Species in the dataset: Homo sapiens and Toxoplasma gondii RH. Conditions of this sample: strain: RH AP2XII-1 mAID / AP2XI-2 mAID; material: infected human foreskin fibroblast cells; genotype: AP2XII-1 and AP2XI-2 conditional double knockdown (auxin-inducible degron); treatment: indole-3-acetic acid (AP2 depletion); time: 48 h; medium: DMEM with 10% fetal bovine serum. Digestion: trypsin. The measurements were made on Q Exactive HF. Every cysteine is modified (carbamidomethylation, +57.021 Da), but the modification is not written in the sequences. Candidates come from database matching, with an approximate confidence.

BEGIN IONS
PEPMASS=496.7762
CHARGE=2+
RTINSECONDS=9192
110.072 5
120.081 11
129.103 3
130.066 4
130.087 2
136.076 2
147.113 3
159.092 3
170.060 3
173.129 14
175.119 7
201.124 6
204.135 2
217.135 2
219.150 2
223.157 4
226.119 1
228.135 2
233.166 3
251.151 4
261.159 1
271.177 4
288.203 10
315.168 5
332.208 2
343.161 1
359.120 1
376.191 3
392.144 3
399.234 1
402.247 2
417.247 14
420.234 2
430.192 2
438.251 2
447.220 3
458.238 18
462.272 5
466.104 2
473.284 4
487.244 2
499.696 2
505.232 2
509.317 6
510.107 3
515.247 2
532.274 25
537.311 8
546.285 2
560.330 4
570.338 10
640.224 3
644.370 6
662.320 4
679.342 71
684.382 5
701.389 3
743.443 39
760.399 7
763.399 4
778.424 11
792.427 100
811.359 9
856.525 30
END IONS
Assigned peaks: 175.119: y1 +R | 288.203: y2 +L | 417.247: y3 +E | 532.274: y4 +D | 679.342: y5 +F | 792.427: y6 +L | 201.124: b2 +SL | 271.177: y2-NH3 | 399.234: y3-H2O | 515.247: y4-NH3 | 662.320: y5-NH3 | 173.129: a2 | 233.166: int. LF-CO | 261.159: int. LF | 376.191: int. LFD | 392.144: int. FDE | 505.232: int. LFDE | 120.081: immonium F
Sequence: SLLFDELR, probability 0.99
Modifications: none
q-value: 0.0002
From protein: RNA-splicing ligase RtcB homolog (BN1205_040730, A0A0F7UU90)
Residues: 53-60
Taxon: Toxoplasma gondii
Measured neutral mass: 991.538 Da